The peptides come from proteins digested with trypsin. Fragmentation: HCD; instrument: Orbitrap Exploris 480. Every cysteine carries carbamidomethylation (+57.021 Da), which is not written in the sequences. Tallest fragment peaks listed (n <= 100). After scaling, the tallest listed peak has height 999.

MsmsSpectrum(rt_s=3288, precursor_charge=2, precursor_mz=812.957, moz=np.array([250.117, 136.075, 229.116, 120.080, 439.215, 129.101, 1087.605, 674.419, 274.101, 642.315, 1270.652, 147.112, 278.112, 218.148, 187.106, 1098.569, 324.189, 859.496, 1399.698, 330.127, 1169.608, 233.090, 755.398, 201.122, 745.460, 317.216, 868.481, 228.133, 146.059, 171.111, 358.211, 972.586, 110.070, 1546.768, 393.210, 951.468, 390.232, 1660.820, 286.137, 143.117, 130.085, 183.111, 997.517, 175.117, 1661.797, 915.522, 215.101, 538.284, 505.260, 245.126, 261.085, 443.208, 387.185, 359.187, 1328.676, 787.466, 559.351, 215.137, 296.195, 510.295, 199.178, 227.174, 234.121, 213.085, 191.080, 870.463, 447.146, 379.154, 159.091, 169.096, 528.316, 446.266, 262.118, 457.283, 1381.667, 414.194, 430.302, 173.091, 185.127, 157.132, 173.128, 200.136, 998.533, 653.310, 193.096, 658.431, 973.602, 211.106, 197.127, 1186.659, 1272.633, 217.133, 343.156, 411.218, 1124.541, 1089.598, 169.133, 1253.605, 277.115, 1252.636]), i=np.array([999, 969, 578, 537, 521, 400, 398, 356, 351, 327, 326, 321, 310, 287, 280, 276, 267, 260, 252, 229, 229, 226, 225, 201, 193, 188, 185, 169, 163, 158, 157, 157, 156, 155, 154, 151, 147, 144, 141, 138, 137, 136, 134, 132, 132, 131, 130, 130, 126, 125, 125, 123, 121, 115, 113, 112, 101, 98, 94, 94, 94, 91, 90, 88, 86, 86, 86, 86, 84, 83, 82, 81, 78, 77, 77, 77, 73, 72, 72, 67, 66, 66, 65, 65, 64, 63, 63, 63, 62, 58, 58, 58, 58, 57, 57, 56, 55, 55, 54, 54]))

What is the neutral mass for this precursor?
Computed: 1623.899 Da. Method: (m/z − 1.00728) × 2.

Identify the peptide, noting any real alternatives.
(pyro)-QVIDVDLNAPFIVAK
Confidence: fairly confident
Alternatives: none found

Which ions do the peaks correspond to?
147.112 y1; 218.148 y2; 317.216 y3; 430.302 y4; 674.419 y6; 745.460 y7; 859.496 y8; 972.586 y9; 1087.605 y10; 211.106 b2; 324.189 b3; 439.215 b4; 538.284 b5; 653.310 b6; 951.468 b9; 129.101 y1-H2O; 130.085 y1-NH3; 200.136 y2-H2O; 201.122 y2-NH3; 193.096 b2-H2O; 183.111 a2; 296.195 a3; 411.218 a4; 330.127 internal-DVD; 343.156 internal-DLN; 358.211 internal-PFI; 414.194 internal-DLNA; 443.208 internal-IDVD; 528.316 internal-PFIVA; 120.080 imm. F
Likely co-fragmented peptide: NYTGDILNFETATELLHDSGVK (3+), giving 278.112 b2; 390.232 y4; 505.260 y5; 642.315 y6; 755.398 y7; 868.481 y8; 997.517 y9; 1098.569 y10; 1169.608 y11; 1270.652 y12; 1399.698 y13; 1546.768 y14